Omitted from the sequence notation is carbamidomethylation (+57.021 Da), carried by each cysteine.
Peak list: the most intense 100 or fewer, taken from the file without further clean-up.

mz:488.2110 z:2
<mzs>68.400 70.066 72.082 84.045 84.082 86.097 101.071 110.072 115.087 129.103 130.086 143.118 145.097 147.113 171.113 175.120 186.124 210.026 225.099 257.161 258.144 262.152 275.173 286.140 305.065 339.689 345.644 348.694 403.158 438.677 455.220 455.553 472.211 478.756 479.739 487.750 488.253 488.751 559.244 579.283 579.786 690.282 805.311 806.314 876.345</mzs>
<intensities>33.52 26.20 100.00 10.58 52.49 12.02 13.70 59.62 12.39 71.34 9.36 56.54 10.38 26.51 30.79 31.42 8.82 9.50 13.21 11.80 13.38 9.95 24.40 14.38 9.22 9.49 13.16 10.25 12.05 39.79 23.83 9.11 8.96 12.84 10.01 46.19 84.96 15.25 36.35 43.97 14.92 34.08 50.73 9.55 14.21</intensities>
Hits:
* VADMSHCR (very high, 99%)
PTMs: only the fixed ones | Elemental formula: C37H62N14O13S2 | Calculated monoisotopic mass: 974.4062 Da | Precursor mass error: +1.3 ppm | Matched intensity: 46% | Backbone bonds with an ion: 6 of 7 | Organism: Drosophila melanogaster | Observed mass: 974.407 Da | Order not shown by the fragments: H6-C7
Ion assignments:
m/z 72.082: V immonium
m/z 110.072: H immonium
m/z 143.118: a2
m/z 171.113: b2
m/z 175.120: y1
m/z 225.099: int SH
m/z 258.144: a3
m/z 286.140: b3
m/z 345.644: y5++
m/z 403.158: y6++
m/z 438.677: y7++
m/z 472.211: y3
m/z 559.244: y4
m/z 690.282: y5
m/z 805.311: y6
m/z 806.314: y6 M+1
m/z 876.345: y7

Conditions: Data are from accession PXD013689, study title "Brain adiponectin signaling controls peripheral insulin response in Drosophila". In terms of species, the sample is from Drosophila melanogaster. Digestion: trypsin. The instrument used was Q Exactive.